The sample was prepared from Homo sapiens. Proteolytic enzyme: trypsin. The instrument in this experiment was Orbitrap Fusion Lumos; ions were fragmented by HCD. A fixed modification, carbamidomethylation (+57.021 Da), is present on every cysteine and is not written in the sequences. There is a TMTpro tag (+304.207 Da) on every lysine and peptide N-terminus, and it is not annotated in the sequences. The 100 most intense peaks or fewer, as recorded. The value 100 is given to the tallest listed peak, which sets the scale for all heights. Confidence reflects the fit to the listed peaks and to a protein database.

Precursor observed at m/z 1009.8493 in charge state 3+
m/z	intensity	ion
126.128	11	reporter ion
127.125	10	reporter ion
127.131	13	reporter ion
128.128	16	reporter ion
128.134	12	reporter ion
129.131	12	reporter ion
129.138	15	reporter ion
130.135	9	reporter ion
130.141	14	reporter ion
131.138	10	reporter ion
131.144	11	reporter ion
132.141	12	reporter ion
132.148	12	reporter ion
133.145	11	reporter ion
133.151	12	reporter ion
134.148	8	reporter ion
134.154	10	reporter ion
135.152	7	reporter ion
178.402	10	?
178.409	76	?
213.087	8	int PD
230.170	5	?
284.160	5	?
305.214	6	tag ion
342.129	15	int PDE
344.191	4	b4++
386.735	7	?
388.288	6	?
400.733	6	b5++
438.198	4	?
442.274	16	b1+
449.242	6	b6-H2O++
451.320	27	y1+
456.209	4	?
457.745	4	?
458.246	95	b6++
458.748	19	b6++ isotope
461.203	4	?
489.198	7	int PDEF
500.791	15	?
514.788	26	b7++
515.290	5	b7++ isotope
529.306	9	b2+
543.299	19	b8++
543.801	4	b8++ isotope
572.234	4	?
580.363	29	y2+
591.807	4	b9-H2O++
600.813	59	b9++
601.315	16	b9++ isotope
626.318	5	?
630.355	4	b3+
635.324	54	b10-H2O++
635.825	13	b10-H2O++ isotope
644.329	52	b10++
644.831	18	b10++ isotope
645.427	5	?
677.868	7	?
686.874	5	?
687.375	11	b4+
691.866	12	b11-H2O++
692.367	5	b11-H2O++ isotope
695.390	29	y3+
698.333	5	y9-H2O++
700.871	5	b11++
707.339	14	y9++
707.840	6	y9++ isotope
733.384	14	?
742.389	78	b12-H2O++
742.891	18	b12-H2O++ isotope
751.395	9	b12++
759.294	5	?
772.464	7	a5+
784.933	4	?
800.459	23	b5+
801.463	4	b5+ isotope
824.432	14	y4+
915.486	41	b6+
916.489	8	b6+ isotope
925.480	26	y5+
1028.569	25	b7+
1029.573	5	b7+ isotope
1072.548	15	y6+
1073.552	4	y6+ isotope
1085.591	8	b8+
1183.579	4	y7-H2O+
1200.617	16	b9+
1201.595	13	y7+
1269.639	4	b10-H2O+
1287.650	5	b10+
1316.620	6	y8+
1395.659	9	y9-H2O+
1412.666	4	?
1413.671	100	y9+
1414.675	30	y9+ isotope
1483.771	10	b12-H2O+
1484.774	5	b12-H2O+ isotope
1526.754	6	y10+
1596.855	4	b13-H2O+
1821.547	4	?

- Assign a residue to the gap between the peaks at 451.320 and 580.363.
  Peak-to-peak difference 129.043; matches glutamate (E), residue mass 129.043.

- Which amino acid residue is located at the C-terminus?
  K = lysine.

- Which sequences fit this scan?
  HSTGIDIGDSLTIPDEFTEDEK
Estimated probability: 0.99
Runners-up: nothing close

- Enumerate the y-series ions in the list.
  y1, y2, y3, y4, y5, y6, y7, y8, y9 and y10.

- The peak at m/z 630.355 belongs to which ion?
  The peak at m/z 630.355 is assigned to b3+, which represents the first 3 residues (HST), charge 1+.